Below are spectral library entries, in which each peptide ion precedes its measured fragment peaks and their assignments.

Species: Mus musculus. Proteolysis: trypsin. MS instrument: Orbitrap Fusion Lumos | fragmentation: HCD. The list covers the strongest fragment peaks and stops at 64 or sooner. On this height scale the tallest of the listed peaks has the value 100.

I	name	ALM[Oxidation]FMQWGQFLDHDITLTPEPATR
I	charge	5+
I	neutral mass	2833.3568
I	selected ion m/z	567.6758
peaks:
157.132 4.78 = a2
159.091 16.67 = immonium W
175.118 7.23 = y1
183.148 6.07
185.127 3.56 = b2
187.143 2.63 = int(IT-CO)
199.106 13.43 = int(TP)
199.179 3.30
211.143 8.80
215.137 4.32 = int(IT)
222.631 19.91 = y4++
227.101 14.40 = int(PE)
228.169 3.18
253.164 15.66
267.114 3.33 = int(M[Oxidation]F-CO)
270.191 15.53
295.110 4.92 = int(M[Oxidation]F)
298.174 4.68
324.227 4.03
326.672 3.53 = y6-H2O++
332.162 14.14 = b3
335.678 13.50 = y6++
347.202 9.09 = y3
358.159 2.55
426.149 3.76 = int(M[Oxidation]FM)
427.228 7.66 = y4-NH3
444.254 100.00 = y4
451.234 2.60 = a4
452.332 3.36
453.207 7.38
455.211 21.30
479.230 10.59 = b4
480.328 3.28
523.369 8.77
532.322 4.67
534.272 5.62
537.348 18.96
539.364 68.96
540.278 3.67
549.348 70.38
555.285 4.93 = y5-H2O
573.296 6.62 = y5
610.270 10.44 = b5
628.273 2.68
670.349 45.78 = y6
674.329 3.32 = b6-CH4SO
677.321 2.63
738.327 8.44 = b6
771.395 5.52 = y7
813.348 3.93
824.390 4.41
843.397 2.63
901.421 2.78
924.404 2.85 = b7
926.426 4.97
935.426 2.84
967.437 3.01 = b16-NH3++
999.431 2.83
1009.468 7.30
1027.478 4.86
1112.508 2.69
1195.547 6.17
1213.563 3.58
1455.658 2.81
Certainty: 98%

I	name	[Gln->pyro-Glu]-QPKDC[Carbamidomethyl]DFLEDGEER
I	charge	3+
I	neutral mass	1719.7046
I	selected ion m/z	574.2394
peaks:
141.032 7.29
147.112 9.12
175.118 20.74 = y1
176.699 7.20
184.207 9.39
213.981 9.27
229.976 9.43
250.569 9.86
255.112 10.85
258.144 12.73
304.160 26.90 = y2
385.573 9.99
401.775 11.18
452.213 18.24 = b4
490.224 76.27 = y4
496.293 11.46
509.888 11.17
582.251 14.15
605.249 60.60 = y5
612.242 10.94 = b5
666.252 10.82
709.254 14.47 = b6-H2O
716.280 25.90 = y6-H2O
727.268 72.90 = b6
734.291 100.00 = y6
846.341 15.05 = a7
847.372 31.67 = y7
856.323 19.08 = b7-H2O
874.332 27.10 = b7
910.189 12.37
Certainty: 99%